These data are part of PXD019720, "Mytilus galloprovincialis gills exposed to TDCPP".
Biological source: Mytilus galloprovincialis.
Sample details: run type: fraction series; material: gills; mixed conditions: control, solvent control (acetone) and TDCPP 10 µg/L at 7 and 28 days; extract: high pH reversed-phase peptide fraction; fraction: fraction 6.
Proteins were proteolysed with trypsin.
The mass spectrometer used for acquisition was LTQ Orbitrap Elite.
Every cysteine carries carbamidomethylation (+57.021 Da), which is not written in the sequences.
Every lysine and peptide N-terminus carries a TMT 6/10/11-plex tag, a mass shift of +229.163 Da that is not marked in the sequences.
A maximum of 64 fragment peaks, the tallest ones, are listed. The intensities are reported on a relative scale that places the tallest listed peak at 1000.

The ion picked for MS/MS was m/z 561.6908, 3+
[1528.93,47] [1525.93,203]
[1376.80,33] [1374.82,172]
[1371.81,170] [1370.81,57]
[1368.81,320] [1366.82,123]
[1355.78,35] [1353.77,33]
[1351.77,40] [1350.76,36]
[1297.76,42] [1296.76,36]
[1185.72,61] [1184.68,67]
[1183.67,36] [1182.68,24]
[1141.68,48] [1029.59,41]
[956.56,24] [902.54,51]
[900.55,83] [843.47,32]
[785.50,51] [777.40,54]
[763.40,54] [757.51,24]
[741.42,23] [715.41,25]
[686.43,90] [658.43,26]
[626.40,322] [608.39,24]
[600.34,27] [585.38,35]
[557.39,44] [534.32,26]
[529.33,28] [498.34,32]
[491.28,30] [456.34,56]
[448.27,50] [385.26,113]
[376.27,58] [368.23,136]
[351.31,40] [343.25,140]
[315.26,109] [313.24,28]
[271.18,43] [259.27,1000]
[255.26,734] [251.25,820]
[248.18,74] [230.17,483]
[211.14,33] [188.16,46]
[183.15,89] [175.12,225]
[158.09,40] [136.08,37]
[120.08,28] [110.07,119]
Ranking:
1. IIEKDQLPIR - 0.99
Molecular formula: C71[13C]8H137N17[15N]2O20
Monoisotopic mass: 1682.0496 Da
Explained intensity: 26%
Backbone bonds with an ion: 8 of 9
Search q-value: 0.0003
Taxon: Mytilus galloprovincialis
Neutral mass: 1682.051 Da
Matched peaks: 175.12 y1 +R | 385.26 y3 +PI | 498.34 y4 +L | 626.40 y5 +Q | 741.42 y6 +D | 343.25 b1 +I | 456.34 b2 +I | 585.38 b3 +E | 529.33 b5²⁺ +KD | 1185.72 b6 +Q | 158.09 y1-NH3 | 271.18 y2-NH3 | 368.23 y3-NH3 | 315.26 a1 | 557.39 a3 | 230.17 intact tag